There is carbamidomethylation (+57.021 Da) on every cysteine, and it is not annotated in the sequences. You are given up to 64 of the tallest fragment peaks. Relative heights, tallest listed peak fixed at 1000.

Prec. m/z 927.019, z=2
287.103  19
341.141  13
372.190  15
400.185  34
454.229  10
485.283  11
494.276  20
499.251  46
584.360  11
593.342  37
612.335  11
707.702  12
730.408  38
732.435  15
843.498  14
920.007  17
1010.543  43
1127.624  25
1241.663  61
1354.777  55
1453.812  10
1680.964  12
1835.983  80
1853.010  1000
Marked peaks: 287.103: b(3) | 372.190: a(4) | 400.185: b(4) | 494.276: y(4) | 499.251: b(5) | 593.342: y(5) | 612.335: b(6) | 730.408: y(6) | 843.498: y(7) | 1010.543: b(10) | 1127.624: y(10) | 1241.663: y(11) | 1354.777: y(12) | 1453.812: y(13) | 1680.964: y(15) | 1853.010: p
Possible identities:
  DGNLVINGQVIHVFTAR: high, 90%
Matched intensity: 90%; Cleavages seen: 10 of 16; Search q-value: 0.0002

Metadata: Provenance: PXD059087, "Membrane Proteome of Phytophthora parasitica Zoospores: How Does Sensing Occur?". Species of origin: Phytophthora nicotianae. Recorded for this sample: material: zoospore flagella membrane fraction; time: zoospore stage; medium: V8 liquid medium, then 2% water agar for 7 days, zoospores released in water; extract: membrane-enriched (Mem-PER), SDS-PAGE gel band in-gel tryptic digest. Enzyme used for proteolysis: trypsin. Data acquired on timsTOF Pro.